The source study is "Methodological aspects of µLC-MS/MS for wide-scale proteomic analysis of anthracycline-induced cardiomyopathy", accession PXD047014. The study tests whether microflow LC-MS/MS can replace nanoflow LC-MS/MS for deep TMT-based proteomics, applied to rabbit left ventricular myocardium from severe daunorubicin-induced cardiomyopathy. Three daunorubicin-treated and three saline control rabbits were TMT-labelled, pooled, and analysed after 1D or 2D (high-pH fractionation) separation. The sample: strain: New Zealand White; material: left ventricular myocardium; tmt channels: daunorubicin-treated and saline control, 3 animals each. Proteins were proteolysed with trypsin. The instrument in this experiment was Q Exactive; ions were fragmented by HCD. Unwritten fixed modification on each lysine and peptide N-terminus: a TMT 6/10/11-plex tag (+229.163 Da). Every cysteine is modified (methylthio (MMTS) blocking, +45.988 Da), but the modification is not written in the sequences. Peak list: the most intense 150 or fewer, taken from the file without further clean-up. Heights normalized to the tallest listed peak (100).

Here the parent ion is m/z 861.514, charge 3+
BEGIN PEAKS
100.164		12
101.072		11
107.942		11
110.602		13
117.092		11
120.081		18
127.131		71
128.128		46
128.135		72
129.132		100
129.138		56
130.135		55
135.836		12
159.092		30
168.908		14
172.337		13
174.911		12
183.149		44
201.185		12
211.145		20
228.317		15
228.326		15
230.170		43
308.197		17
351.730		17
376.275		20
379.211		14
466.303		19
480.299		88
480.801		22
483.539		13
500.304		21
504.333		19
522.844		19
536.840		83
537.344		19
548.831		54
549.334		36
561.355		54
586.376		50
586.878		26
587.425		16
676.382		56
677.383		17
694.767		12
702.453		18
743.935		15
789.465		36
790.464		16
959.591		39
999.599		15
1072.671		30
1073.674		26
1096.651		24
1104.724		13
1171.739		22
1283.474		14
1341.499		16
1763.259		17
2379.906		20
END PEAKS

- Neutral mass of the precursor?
  (m/z − 1.00728) × 3 = 2581.520 Da.

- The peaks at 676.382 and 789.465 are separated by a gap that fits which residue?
  The residue mass of leucine or isoleucine (L/I) is 113.084, which matches the gap of 113.083.

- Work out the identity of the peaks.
  376.275 [y1 +K], 504.333 [y3 +GA], 561.355 [y4 +G], 676.382 [y5 +D], 789.465 [y6 +I], 999.599 [y8 +PI], 500.304 [y8^2], 1096.651 [y9 +P], 548.831 [y9^2], 587.425 [b1 +K], 702.453 [b2 +D], 351.730 [b2^2], 959.591 [b5 +SAV], 480.299 [b5^2], 1072.671 [b6 +L], 536.840 [b6^2], 1171.739 [b7 +V], 586.376 [b7^2], 743.935 [b9^2 +WE], 183.149 [int(PI-28)], 211.145 [int(PI)], 308.197 [int(PPI)], 159.092 [imm(W)], 230.170 [intact tag], 127.131 [tag reporter], 128.128 [tag reporter], 128.135 [tag reporter], 129.132 [tag reporter], 129.138 [tag reporter], 130.135 [tag reporter], 480.801 [b5^2+i], 537.344 [b6^2+i], 549.334 [y9^2+i], 586.878 [b7^2+i], 677.383 [y5+i], 790.464 [y6+i], 1073.674 [b6+i]

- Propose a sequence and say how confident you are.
  KDSAVLVWEPPIIDGGAK (prob. 99%)

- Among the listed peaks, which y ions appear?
  y1, y3, y4, y5, y6, y8 and y9.